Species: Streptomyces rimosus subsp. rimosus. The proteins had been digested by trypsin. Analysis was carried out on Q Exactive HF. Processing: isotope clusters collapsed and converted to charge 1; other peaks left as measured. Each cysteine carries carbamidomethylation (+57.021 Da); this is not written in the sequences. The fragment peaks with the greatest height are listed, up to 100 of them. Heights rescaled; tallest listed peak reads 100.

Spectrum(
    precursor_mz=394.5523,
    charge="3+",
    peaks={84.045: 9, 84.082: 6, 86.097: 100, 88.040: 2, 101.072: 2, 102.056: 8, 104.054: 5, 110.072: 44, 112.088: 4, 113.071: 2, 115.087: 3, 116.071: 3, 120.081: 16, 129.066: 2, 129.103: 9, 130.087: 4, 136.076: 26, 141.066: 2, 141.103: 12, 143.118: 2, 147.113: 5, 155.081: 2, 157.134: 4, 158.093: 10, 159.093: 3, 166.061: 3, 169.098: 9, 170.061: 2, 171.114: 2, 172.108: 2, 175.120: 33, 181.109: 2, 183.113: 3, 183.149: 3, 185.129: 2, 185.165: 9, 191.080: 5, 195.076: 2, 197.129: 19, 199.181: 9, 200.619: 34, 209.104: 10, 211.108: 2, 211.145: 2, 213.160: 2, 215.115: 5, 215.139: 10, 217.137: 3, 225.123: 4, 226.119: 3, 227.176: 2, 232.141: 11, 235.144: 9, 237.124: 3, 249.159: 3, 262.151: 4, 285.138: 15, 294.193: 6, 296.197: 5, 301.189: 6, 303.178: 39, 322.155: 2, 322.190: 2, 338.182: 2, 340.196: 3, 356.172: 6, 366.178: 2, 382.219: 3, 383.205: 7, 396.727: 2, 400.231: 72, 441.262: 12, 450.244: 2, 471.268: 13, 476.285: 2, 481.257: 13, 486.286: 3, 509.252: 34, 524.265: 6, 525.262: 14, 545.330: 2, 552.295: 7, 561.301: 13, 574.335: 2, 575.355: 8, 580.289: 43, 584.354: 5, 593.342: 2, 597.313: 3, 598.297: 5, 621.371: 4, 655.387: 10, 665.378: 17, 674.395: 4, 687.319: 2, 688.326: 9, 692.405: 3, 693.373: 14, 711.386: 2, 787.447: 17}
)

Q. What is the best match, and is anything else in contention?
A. ELFHAIAPAGR (99%)

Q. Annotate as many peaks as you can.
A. y1+ +R (175.120), y2+ +G (232.141), y3+ +A (303.178), y4+ +P (400.231), y4++ (200.619), y5+ +A (471.268), y6+ +I (584.354), y7+ +A (655.387), y8++ +H (396.727), b5+ (598.297), b6+ +I (711.386), y1-NH3+ (158.093), y2-NH3+ (215.115), y4-H2O+ (382.219), y4-NH3+ (383.205), b2-H2O+ (225.123), b4-H2O+ (509.252), b5-H2O+ (580.289), b6-H2O+ (693.373), a1+ (102.056), a2+ (215.139), AG-CO internal (101.072), AG internal (129.066), AP-CO internal (141.103), AI-CO internal (157.134), AP internal (169.098), HA-CO internal (181.109), AI internal (185.129), HA internal (209.104), PAG internal (226.119), FH internal (285.138), HAI internal (322.190), FHA internal (356.172), imm. E-H2O (84.045), imm. L/I (86.097), imm. H (110.072), imm. R-NH3 (112.088), imm. F (120.081)

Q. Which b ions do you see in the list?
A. b5 and b6.

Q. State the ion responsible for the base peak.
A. The ion at m/z 86.097 is imm. L/I, corresponding to the immonium ion of leucine or isoleucine.

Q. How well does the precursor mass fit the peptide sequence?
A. Taking 394.5524 as the calculated m/z, the error equals -0.2 ppm.

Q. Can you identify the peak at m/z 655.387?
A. mz=655.387; ion=y7+; description=the last 7 residues (AIAPAGR), charge 1+